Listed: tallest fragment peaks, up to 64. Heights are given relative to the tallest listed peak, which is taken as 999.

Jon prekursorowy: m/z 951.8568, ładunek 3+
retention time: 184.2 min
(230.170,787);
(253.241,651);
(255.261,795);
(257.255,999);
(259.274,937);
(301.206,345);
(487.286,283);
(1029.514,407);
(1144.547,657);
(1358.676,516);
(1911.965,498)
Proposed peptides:
#1 [TMT6plex]-AWPK[TMT6plex]PSALWTIDEEELPSVAR: 0.90
Modified residues: a TMT 6/10/11-plex tag on the N-terminus and a TMT 6/10/11-plex tag on K4; Molecular formula: C126[13C]8H207N29[15N]2O37; Theoretical neutral mass: 2852.5478 Da; Cleavages seen: 5 of 20; From protein: non-specific serine/threonine protein kinase (MGAL_10B021125, A0A8B6EEP5); Protein's organism: Mytilus galloprovincialis; Precursor neutral mass: 2852.549 Da; Residues whose order the peaks leave open: P3-W9, T10-I11, E13-R21
Marked peaks:
| m/z | ion |
|---|---|
| 1029.51 | y9 |
| 1144.55 | y10 +D |
| 1358.68 | y12 +TI |
| 301.21 | b1 +[TMT6plex]-A |
| 487.29 | b2 +W |
| 230.17 | cleaved tag |

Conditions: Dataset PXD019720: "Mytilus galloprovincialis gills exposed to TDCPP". Sample origin: Mytilus galloprovincialis. Experimental condition: run type: fraction series; material: gills; mixed conditions: control, solvent control (acetone) and TDCPP 10 µg/L at 7 and 28 days; extract: high pH reversed-phase peptide fraction; fraction: fraction 6. The protease used was trypsin. Measurements were performed with LTQ Orbitrap Elite as the instrument.